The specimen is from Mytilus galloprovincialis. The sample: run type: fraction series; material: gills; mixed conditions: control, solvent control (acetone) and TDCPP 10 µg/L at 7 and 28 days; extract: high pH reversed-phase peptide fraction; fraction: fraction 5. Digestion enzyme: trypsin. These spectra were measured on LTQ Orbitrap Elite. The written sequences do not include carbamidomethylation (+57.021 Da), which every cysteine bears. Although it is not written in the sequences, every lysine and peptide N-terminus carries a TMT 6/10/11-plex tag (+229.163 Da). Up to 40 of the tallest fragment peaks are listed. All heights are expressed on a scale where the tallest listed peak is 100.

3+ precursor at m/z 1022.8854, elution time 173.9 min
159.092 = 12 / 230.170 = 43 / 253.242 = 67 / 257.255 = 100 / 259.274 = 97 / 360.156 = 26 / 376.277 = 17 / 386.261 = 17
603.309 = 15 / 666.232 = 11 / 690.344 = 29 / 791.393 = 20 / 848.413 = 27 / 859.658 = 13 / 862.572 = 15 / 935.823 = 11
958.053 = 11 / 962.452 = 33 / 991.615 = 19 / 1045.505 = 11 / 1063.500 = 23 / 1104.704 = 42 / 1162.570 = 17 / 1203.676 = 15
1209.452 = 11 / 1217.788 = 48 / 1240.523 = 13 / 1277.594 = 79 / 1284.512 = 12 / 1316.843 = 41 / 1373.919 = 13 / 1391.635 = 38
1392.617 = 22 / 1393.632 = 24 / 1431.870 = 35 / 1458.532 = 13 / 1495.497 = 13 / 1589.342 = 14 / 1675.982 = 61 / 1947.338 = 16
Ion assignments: 1277.594 -> b(11), 1675.982 -> y(10), 1217.788 -> y(6), 230.170 -> whole tag, 1104.704 -> y(5), 1316.843 -> y(7), 1391.635 -> b(12), 1431.870 -> y(8), 962.452 -> b(8), 690.344 -> b(5), 848.413 -> b(7), 360.156 -> PFD internal, 1063.500 -> b(9), 791.393 -> b(6), 991.615 -> y(4), 386.261 -> b(2), 376.277 -> y(1), 1162.570 -> b(10), 862.572 -> y(3), 603.309 -> b(4), 1045.505 -> b(9)-18
Best hit: GVCGSTGNTVDNPFDVLLEKEK, 99%
PTMs: only the fixed ones | Molecular formula: C125[13C]12H223N30[15N]3O43S | Bonds covered: 17 of 21 | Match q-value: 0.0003 | Precursor neutral mass: 3065.634 Da